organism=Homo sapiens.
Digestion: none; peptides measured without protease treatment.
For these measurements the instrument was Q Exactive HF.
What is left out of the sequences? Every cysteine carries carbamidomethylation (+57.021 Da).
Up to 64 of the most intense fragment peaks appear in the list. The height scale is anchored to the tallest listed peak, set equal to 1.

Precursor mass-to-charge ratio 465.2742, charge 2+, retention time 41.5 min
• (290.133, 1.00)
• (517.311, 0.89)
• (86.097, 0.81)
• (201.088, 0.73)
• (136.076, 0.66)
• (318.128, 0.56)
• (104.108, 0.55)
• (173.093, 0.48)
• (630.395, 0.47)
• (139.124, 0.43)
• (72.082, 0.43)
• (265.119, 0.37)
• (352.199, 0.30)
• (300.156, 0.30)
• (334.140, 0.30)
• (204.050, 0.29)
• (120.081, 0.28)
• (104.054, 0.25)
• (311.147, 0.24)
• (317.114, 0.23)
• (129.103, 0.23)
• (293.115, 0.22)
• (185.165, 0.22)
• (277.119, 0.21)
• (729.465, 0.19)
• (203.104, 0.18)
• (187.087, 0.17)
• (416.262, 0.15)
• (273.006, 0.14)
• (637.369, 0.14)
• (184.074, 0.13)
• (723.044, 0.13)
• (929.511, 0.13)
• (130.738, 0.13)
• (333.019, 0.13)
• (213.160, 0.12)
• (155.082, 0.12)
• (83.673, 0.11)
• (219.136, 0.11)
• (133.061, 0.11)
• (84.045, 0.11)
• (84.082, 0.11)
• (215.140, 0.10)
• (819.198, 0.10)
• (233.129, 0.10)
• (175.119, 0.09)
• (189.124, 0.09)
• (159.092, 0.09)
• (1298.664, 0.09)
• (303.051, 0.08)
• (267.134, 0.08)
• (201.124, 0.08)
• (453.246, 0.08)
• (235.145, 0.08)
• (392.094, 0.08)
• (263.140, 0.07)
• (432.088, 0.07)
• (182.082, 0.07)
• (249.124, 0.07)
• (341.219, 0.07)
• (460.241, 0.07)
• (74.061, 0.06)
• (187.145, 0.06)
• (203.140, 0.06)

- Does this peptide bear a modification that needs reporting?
  No modification to report.

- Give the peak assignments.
  175.12 y_1
416.26 y_4
517.31 y_5
630.40 y_6
729.47 y_7
201.09 b_2
300.16 b_3
173.09 a_2
72.08 immonium V
74.06 immonium T
84.05 immonium E-H2O
86.10 immonium L/I

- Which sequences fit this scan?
  AEVITAAVR (almost certain)